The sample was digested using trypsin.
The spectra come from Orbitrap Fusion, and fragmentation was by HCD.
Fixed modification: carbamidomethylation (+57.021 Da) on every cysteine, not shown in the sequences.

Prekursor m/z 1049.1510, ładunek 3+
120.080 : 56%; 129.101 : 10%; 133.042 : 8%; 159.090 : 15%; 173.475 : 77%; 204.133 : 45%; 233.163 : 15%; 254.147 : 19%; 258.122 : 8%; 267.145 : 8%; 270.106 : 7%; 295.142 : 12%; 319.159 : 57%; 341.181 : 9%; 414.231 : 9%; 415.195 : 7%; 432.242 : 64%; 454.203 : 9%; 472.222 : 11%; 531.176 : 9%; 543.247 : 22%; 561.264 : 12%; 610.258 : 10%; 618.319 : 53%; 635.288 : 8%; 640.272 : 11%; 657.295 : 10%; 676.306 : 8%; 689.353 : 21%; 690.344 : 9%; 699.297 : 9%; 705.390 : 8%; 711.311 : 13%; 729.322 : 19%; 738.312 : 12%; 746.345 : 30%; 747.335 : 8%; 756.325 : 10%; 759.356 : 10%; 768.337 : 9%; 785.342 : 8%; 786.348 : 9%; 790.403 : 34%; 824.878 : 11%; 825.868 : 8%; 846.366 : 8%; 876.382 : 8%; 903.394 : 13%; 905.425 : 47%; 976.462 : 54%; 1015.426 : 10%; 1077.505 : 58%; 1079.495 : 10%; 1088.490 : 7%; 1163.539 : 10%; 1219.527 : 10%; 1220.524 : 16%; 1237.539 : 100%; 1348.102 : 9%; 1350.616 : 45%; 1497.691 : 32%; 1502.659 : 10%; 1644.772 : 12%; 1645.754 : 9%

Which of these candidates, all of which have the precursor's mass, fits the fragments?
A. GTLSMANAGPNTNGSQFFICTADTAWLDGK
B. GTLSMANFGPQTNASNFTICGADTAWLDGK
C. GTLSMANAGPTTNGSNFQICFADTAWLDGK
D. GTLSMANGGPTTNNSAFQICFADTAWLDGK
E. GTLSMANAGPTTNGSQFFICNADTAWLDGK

Pick A, GTLSMANAGPNTNGSQFFICTADTAWLDGK. Matched b and y ions: 15 for A, 9 for B, 10 for C, 10 for D and 10 for E.

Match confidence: 99%
Explained peaks:
| m/z | ion |
|---|---|
| 1237.539 | y11 |
| 432.242 | y4 |
| 1077.505 | y10 |
| 319.159 | y3 |
| 120.080 | F immonium |
| 976.462 | y9 |
| 618.319 | y5 |
| 905.425 | y8 |
| 1350.616 | y12 |
| 204.133 | y2 |
| 790.403 | y7 |
| 1497.691 | y13 |
| 746.345 | b8 |
| 543.247 | b6-H2O |
| 689.353 | y6 |
| 254.147 | b3-H2O |
| 729.322 | b8-NH3 |
| 1220.524 | y11-NH3 |
| 159.090 | W immonium |
| 295.142 | internal FF |
| 1644.772 | y14 |
| 561.264 | b6 |
| 472.222 | b5-H2O |
| 657.295 | b7-H2O |
| 129.101 | y1-H2O |
| 1219.527 | y11-H2O |
| 786.348 | b9-NH3 |
| 341.181 | b4-H2O |
| 414.231 | y4-H2O |
| 133.042 | C(cam) immonium |
| 267.145 | internal FF-CO |
| 258.122 | internal AW |
| 415.195 | internal WLD |